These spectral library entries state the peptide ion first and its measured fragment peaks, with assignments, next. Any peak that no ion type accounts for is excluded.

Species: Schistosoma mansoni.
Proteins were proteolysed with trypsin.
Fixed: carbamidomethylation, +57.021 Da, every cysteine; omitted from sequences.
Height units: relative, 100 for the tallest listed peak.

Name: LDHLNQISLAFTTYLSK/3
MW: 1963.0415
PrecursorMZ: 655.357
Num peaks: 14
147.113 77 y1
201.123 80 a2
234.144 46 y2
240.134 46 b4(2+)
347.228 28 y3
366.175 75 b3
461.246 30 b8(2+)
510.291 25 y4
593.298 28 b5
712.389 48 y6
721.365 100 b6
859.444 42 y7
903.474 79 b8-H2O
930.495 56 y8
Certainty: very strong, 99%

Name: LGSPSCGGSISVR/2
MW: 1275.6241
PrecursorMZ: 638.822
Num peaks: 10
112.087 13 imm R-NH3
143.118 26 a2
158.091 19 y1-NH3
171.112 29 b2
175.119 100 y1
258.144 10 b3
675.379 44 y7
835.410 56 y8
922.443 52 y9
1019.502 42 y10
Certainty: very strong, 99%